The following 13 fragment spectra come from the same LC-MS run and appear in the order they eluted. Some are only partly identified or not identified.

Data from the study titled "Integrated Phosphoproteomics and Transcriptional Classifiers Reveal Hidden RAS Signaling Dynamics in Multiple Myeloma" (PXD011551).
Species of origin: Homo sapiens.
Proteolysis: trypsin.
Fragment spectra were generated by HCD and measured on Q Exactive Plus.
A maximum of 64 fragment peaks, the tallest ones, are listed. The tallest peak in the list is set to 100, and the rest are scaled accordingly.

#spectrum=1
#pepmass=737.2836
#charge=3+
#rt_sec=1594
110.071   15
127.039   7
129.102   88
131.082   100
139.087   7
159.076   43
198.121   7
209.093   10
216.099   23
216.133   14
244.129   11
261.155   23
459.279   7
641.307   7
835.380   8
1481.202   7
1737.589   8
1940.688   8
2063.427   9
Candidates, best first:
1) SAGESKLDS(ph)HS(ph)DDDTKDNK with an M+1 precursor, unlikely, 20%
2) SAGES(ph)KLDS(ph)HSDDDTKDNK with an M+1 precursor, unlikely, 15%
3) SAGES(ph)KLDSHS(ph)DDDTKDNK with an M+1 precursor, unlikely, 15%
Ions assigned under the best match:
- immonium H, 110.07
- y1-H2O, 129.10
- y2²⁺, 131.08
- b2, 159.08
- b3, 216.10
- int SK, 216.13
- y2-NH3, 244.13
- y2, 261.16
- y7, 835.38

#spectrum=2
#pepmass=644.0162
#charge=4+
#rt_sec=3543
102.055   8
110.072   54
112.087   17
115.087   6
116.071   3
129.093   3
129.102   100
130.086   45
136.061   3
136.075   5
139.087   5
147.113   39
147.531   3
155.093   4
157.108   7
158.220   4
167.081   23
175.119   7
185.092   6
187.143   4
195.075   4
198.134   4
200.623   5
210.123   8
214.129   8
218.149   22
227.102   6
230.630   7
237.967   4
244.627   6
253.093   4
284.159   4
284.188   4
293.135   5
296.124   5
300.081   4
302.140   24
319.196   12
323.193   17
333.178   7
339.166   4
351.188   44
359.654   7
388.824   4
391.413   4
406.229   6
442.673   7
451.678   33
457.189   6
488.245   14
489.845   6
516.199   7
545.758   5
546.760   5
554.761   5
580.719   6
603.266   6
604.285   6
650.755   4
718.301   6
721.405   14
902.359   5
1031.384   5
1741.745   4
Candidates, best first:
1) RGHHDDS(ph)DEEAS(ph)PEKTTLSTAK with an M+2 precursor, confident, 98%
Ions assigned:
- immonium E, 102.06
- immonium H, 110.07
- immonium R-NH3, 112.09
- y1-H2O, 129.10
- y1-NH3, 130.09
- y1, 147.11
- b2, 214.13
- y2, 218.15
- int PE, 227.10
- b4²⁺, 244.63
- int HD, 253.09
- b5-H2O²⁺, 293.14
- b5²⁺, 302.14
- y3, 319.20
- a3, 323.19
- b3-H2O, 333.18
- b3, 351.19
- b6²⁺, 359.65
- y4, 406.23
- b8-H3PO4²⁺, 451.68
- b4, 488.25
- b9-H3PO4²⁺, 516.20
- b10-H3PO4²⁺, 580.72
- b5, 603.27
- b6, 718.30
- y7, 721.41
- b9-H3PO4, 1031.38

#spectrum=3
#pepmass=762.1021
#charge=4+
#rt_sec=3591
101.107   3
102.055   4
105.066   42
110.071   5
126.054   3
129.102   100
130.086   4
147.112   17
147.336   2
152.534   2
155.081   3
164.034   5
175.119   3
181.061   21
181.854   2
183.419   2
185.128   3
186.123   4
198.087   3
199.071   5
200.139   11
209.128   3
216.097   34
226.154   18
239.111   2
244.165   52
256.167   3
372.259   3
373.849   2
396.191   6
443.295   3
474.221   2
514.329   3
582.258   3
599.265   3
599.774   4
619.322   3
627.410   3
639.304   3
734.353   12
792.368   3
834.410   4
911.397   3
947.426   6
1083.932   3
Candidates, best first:
1) SQPVREHDGSS(ph)PGNTGKENC(cam)EALAAKPK with an M+1 precursor, possible, 55%
2) SQPVREHDGS(ph)SPGNTGKENC(cam)EALAAKPK with an M+1 precursor, unlikely, 15%
3) SQPVREHDGSSPGNT(ph)GKENC(cam)EALAAKPK with an M+1 precursor, unlikely, 15%
Ions assigned under the best match:
- immonium K, 101.11
- immonium E, 102.06
- immonium H, 110.07
- y1-H2O, 129.10
- y1-NH3, 130.09
- y1, 147.11
- b2-H2O, 198.09
- b2-NH3, 199.07
- b2, 216.10
- y2-H2O, 226.15
- y2, 244.17
- y3, 372.26
- y4, 443.30
- y5, 514.33
- y6, 627.41
- int PVREHD, 734.35
- b7, 834.41
- y25³⁺, 911.40

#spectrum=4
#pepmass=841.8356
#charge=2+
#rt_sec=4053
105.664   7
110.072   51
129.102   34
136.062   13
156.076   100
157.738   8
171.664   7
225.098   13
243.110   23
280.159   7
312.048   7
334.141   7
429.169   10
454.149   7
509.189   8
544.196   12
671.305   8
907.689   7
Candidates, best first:
1) KGSDC(cam)SSLSES(ph)ESTK with an M+1 precursor, unlikely, 10%
2) KGSDC(cam)SSLS(ph)ESESTK with an M+1 precursor, unlikely, 10%
3) KGSDC(cam)SSLSESES(ph)TK with an M+1 precursor, unlikely, 10%
4) KGS(ph)DC(cam)SSLSESESTK with an M+1 precursor, unlikely, 10%
Ions assigned under the best match:
- y1-H2O, 129.10

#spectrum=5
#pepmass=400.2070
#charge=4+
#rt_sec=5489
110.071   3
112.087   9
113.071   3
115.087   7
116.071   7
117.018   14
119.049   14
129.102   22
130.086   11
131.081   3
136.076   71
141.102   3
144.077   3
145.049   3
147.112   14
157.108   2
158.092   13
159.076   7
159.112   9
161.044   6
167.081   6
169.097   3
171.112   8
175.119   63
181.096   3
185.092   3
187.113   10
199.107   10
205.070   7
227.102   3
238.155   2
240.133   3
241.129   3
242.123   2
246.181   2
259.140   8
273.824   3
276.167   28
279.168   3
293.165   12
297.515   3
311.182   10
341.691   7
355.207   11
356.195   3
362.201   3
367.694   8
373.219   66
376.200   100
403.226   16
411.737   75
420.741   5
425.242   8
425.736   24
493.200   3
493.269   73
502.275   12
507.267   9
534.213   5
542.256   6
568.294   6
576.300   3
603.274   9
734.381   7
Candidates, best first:
1) ASNRRPS(ph)VYLPTR with an M+1 precursor, probable, 85%
Ions assigned:
- immonium R-NH3, 112.09
- a2, 131.08
- immonium Y, 136.08
- y1-H2O, 157.11
- y1-NH3, 158.09
- b2, 159.08
- int PT-CO, 171.11
- y1, 175.12
- int PT-H2O, 181.10
- y3²⁺, 187.11
- int PT, 199.11
- y2-NH3, 259.14
- y2, 276.17
- b5²⁺, 293.17
- b6²⁺, 341.69
- y3-H2O, 355.21
- y3-NH3, 356.20
- y3, 373.22
- b7-H3PO4²⁺, 376.20
- b8-H3PO4²⁺, 425.74
- b9-H3PO4²⁺, 507.27
- b5-NH3, 568.29

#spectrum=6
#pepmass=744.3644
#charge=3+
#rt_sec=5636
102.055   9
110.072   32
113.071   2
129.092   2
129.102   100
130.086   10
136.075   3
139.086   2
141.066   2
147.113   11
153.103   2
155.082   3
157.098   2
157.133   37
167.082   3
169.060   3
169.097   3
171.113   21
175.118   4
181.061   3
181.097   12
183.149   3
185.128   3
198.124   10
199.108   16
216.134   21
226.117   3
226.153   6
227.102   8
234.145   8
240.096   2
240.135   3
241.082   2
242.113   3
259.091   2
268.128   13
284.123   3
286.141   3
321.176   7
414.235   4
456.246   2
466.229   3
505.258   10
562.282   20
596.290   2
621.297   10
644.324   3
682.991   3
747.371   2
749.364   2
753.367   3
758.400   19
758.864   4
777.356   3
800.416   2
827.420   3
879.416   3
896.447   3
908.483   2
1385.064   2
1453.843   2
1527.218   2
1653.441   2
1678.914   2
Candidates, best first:
1) ALPTSKPEGSLHSS(ph)PVGPSSSK with an M+1 precursor, likely, 75%
2) ALPTSKPEGSLHS(ph)SPVGPSSSK with an M+1 precursor, unlikely, 10%
Ions assigned under the best match:
- immonium E, 102.06
- immonium H, 110.07
- y1-H2O, 129.10
- y1-NH3, 130.09
- y1, 147.11
- a2, 157.13
- b2, 185.13
- y2-H2O, 216.13
- y2, 234.15
- int GPS, 242.11
- int PTS-H2O, 268.13
- int PEG, 284.12
- int PTS, 286.14
- y3, 321.18
- int PTSK, 414.24
- y5, 505.26
- y6, 562.28
- int PEGSLH, 621.30
- y7-NH3, 644.32
- y8, 758.40
- y9-H3PO4, 827.42

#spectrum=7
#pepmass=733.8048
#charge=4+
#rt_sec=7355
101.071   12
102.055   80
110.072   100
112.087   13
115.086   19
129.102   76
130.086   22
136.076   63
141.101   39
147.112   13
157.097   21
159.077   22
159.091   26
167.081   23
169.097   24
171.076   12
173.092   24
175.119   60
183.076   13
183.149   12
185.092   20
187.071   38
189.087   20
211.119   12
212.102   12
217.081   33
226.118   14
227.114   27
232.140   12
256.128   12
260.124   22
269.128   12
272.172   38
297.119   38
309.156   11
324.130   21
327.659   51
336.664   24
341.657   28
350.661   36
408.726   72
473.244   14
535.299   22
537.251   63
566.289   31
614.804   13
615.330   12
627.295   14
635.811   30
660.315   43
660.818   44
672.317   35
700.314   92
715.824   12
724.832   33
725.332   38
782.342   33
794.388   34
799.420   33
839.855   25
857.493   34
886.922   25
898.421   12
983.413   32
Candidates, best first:
1) SRHS(ph)SYPAGTEDDEGMGEEPSPFRGR with an M+1 precursor, possible, 40%
2) SRHSS(ph)YPAGTEDDEGMGEEPSPFRGR with an M+1 precursor, unlikely, 30%
3) S(ph)RHSSYPAGTEDDEGMGEEPSPFRGR with an M+1 precursor, unlikely, 25%
Ions assigned under the best match:
- immonium E, 102.06
- immonium H, 110.07
- immonium R-NH3, 112.09
- y3³⁺, 130.09
- immonium Y, 136.08
- int PA-CO, 141.10
- int PS-CO, 157.10
- int GT, 159.08
- int PS-H2O, 167.08
- int PA, 169.10
- y1, 175.12
- int PS, 185.09
- int EG, 187.07
- int PAG, 226.12
- b2-NH3, 227.11
- y2, 232.14
- b5-H3PO4²⁺, 269.13
- b6-H3PO4²⁺, 350.66
- y7²⁺, 408.73
- y8²⁺, 473.24
- b5-H3PO4, 537.25
- y10²⁺, 566.29
- y5-NH3, 615.33
- y12²⁺, 660.32
- y12²⁺ iso1, 660.82
- b6-H3PO4, 700.31
- y13-H2O²⁺, 715.82
- y13²⁺, 724.83
- y13²⁺ iso1, 725.33
- y14²⁺, 782.34
- y7-NH3, 799.42
- y15²⁺, 839.86
- y18²⁺, 983.41

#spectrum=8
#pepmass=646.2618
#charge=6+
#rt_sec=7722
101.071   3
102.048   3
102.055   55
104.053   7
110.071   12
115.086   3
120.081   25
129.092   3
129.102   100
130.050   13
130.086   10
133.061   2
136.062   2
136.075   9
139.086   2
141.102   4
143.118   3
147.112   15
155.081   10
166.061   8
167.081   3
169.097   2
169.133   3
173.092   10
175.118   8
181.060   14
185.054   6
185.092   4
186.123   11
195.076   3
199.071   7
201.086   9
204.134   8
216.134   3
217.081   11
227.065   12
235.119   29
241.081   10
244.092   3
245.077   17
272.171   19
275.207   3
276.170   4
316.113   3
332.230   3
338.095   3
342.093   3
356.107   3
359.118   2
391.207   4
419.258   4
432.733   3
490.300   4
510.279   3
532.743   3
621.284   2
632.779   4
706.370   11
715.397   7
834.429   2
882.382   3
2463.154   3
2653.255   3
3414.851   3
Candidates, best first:
1) FKPHPS(ph)NMMSKLS(ph)SEDEEEDEAEDDQSEASGKK with an M+1 precursor, unlikely, 20%
2) FKPHPS(ph)NMMS(ph)KLSSEDEEEDEAEDDQSEASGKK with an M+1 precursor, unlikely, 15%
3) FKPHPSNMMS(ph)KLS(ph)SEDEEEDEAEDDQSEASGKK with an M+1 precursor, unlikely, 15%
4) FKPHPS(ph)NMMSKLSS(ph)EDEEEDEAEDDQSEASGKK with an M+1 precursor, unlikely, 15%
Ions assigned under the best match:
- immonium Q, 101.07
- immonium E, 102.06
- immonium M, 104.05
- immonium H, 110.07
- immonium F, 120.08
- y1-H2O, 129.10
- y1-NH3, 130.09
- y1, 147.11
- y2, 275.21
- b2, 276.17
- int DEA, 316.11
- y3, 332.23
- int DDQ, 359.12
- y4, 419.26
- y5, 490.30
- b4, 510.28
- y10²⁺, 532.74
- y12²⁺, 632.78
- y7, 706.37
- y8, 834.43
- b15-H3PO4²⁺, 882.38

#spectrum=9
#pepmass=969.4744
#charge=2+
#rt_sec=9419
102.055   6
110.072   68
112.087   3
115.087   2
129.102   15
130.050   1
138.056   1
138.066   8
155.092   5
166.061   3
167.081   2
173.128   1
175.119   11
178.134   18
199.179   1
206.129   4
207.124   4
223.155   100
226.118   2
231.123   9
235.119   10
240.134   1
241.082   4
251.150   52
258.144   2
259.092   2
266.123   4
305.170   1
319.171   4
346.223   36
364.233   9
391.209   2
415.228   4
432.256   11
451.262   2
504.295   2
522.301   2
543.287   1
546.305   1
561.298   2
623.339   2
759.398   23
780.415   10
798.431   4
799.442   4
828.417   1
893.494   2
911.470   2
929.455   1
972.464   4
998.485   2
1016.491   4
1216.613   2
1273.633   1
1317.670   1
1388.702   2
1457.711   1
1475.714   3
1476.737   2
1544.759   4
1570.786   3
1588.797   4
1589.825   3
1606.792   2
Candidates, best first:
1) HIISATSLSTS(ph)PTELGSR with an M+1 precursor, likely, 75%
2) HIISATSLS(ph)TSPTELGSR with an M+1 precursor, unlikely, 10%
3) HIISATSLST(ph)SPTELGSR with an M+1 precursor, unlikely, 5%
4) HIISATS(ph)LSTSPTELGSR with an M+1 precursor, unlikely, 5%
Ions assigned under the best match:
- immonium E, 102.06
- immonium H, 110.07
- immonium R-NH3, 112.09
- y1, 175.12
- a2, 223.16
- int LGS-H2O, 240.13
- b2, 251.15
- int LGS, 258.14
- y3, 319.17
- b3-H2O, 346.22
- b3, 364.23
- y4-NH3, 415.23
- y4, 432.26
- b4, 451.26
- b5-H2O, 504.30
- b5, 522.30
- y5-H2O, 543.29
- y5, 561.30
- y7, 759.40
- y8-H3PO4, 828.42
- y10-H3PO4, 1016.49
- y12-H3PO4, 1216.61
- y13-H3PO4, 1317.67
- y14-H3PO4, 1388.70

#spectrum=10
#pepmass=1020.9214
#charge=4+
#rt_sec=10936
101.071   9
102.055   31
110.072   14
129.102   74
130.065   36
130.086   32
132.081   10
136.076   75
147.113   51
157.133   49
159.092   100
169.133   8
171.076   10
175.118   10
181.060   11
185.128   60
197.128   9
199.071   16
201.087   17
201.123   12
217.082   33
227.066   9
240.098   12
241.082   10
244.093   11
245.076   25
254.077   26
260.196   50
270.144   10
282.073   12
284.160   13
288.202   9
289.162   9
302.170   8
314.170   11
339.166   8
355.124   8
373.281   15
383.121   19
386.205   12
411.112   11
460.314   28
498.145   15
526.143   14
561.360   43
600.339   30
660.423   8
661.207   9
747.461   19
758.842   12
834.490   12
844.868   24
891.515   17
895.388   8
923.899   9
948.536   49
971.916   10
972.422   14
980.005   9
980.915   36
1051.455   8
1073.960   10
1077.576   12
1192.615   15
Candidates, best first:
1) LAESSKQDRENEEGDTGNWYS(ph)S(ph)DEDEGGSSVTSILK with an M+1 precursor, possible, 60%
2) LAESSKQDRENEEGDTGNWY(ph)S(ph)SDEDEGGSSVTSILK with an M+1 precursor, unlikely, 20%
3) LAESSKQDRENEEGDTGNWY(ph)SS(ph)DEDEGGSSVTSILK with an M+1 precursor, unlikely, 20%
Ions assigned under the best match:
- immonium Q, 101.07
- immonium E, 102.06
- y1-H2O, 129.10
- y1-NH3, 130.09
- immonium Y, 136.08
- y1, 147.11
- a2, 157.13
- immonium W, 159.09
- b2, 185.13
- int ES-H2O, 199.07
- int AE, 201.09
- int VT, 201.12
- int ES, 217.08
- int DE-H2O, 227.07
- int QD, 244.09
- int DE, 245.08
- y2, 260.20
- int TSI-H2O, 284.16
- int TSI, 302.17
- b3, 314.17
- y3, 373.28
- y4, 460.31
- y5, 561.36
- y6, 660.42
- y7, 747.46
- b13²⁺, 758.84
- y8, 834.49
- b15²⁺, 844.87
- y9, 891.52
- b16²⁺, 895.39
- b17²⁺, 923.90
- y10, 948.54
- b18-H2O²⁺, 971.92
- b18-NH3²⁺, 972.42
- b18²⁺, 980.92
- b19²⁺, 1073.96
- y11, 1077.58
- y12, 1192.62

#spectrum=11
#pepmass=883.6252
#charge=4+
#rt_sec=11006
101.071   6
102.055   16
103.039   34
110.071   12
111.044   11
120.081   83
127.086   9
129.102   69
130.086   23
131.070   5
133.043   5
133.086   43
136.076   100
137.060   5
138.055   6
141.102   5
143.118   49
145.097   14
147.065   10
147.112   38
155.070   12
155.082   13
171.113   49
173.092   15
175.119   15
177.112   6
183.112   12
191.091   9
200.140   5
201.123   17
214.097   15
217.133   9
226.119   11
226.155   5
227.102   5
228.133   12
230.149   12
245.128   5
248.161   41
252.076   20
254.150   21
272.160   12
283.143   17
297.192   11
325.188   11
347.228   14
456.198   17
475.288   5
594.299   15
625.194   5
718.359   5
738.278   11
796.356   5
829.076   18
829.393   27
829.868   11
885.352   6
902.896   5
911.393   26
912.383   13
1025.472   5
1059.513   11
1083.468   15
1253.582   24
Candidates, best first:
1) VATAPTRYYDDIYFDS(ph)DS(ph)EDEDRAVQVTK with an M+2 precursor, unlikely, 35%
2) VATAPTRYYDDIY(ph)FDS(ph)DSEDEDRAVQVTK with an M+2 precursor, unlikely, 30%
3) VATAPTRYYDDIY(ph)FDSDS(ph)EDEDRAVQVTK with an M+2 precursor, unlikely, 15%
Ions assigned under the best match:
- immonium Q, 101.07
- immonium E, 102.06
- immonium F, 120.08
- y1-H2O, 129.10
- y1-NH3, 130.09
- immonium Y, 136.08
- a2, 143.12
- int AT-CO, 145.10
- y1, 147.11
- int AT-H2O, 155.08
- b2, 171.11
- int AT, 173.09
- int VT-H2O, 183.11
- int VQ-CO, 200.14
- int VT, 201.12
- int VQ, 228.13
- y2-H2O, 230.15
- y2, 248.16
- b3-H2O, 254.15
- b3, 272.16
- b4-H2O, 325.19
- y3, 347.23
- y4, 475.29
- b11, 1253.58

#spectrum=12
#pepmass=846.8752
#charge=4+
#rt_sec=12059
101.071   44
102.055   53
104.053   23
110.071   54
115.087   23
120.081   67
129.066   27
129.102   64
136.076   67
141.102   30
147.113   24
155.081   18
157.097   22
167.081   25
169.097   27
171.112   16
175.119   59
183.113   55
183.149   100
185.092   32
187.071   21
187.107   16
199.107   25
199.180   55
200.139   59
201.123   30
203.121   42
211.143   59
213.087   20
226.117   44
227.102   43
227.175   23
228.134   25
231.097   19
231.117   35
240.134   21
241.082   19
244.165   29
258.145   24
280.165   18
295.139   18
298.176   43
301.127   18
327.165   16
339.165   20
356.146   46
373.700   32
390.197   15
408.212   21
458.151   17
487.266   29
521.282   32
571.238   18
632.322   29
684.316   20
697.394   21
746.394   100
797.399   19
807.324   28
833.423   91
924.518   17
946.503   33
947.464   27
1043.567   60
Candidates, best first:
1) LLGS(ph)SEDLSSDS(ph)ESHLPEEPAPLSPQQAFR with an M+1 precursor, unlikely, 10%
2) LLGSS(ph)EDLSSDS(ph)ESHLPEEPAPLSPQQAFR with an M+1 precursor, unlikely, 10%
3) LLGS(ph)SEDLSSDSES(ph)HLPEEPAPLSPQQAFR with an M+1 precursor, unlikely, 10%
4) LLGSS(ph)EDLSSDSES(ph)HLPEEPAPLSPQQAFR with an M+1 precursor, unlikely, 10%
Ions assigned under the best match:
- immonium Q, 101.07
- immonium E, 102.06
- immonium H, 110.07
- immonium F, 120.08
- y1, 175.12
- a2, 199.18
- b2, 227.18
- int PLS-H2O, 280.17
- int PLS, 298.18
- int PEE, 356.15
- y6²⁺, 373.70
- y7-H2O²⁺, 408.21
- y4, 521.28
- b7-H3PO4, 684.32
- y6, 746.39
- b8-H3PO4, 797.40
- y7, 833.42
- y8, 946.50
- y9, 1043.57

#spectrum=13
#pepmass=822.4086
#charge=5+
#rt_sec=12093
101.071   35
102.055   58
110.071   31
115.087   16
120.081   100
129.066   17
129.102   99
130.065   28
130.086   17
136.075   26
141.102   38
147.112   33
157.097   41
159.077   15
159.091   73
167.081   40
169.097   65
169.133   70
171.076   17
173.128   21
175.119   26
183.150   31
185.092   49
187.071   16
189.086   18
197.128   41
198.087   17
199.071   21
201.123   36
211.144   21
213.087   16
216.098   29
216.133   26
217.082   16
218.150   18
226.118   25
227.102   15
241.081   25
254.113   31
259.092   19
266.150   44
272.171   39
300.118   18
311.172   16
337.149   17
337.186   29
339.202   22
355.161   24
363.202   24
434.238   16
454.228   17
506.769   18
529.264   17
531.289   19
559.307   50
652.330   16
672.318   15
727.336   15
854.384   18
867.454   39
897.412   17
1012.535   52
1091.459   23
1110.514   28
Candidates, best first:
1) SKPSEPIQPVNTWEISSLPSSTVTSETLPSSLS(ph)PSVEK with an M+2 precursor, possible, 40%
2) SKPSEPIQPVNTWEISSLPSSTVTSETLPSS(ph)LSPSVEK with an M+2 precursor, unlikely, 10%
3) SKPSEPIQPVNTWEISSLPSSTVTSETLPS(ph)SLSPSVEK with an M+2 precursor, unlikely, 5%
Ions assigned under the best match:
- immonium Q, 101.07
- immonium E, 102.06
- y1-H2O, 129.10
- y1-NH3, 130.09
- y1, 147.11
- b3²⁺, 157.10
- immonium W, 159.09
- b2, 216.13
- int PVN, 311.17
- int PIQ, 339.20
- b8²⁺, 434.24
- y10-H3PO4²⁺, 506.77
- b5, 529.26
- y5, 559.31
- int PSEPIQ, 652.33
- y13²⁺, 727.34
- b8, 867.45
- y10-H3PO4, 1012.54
- y10, 1110.51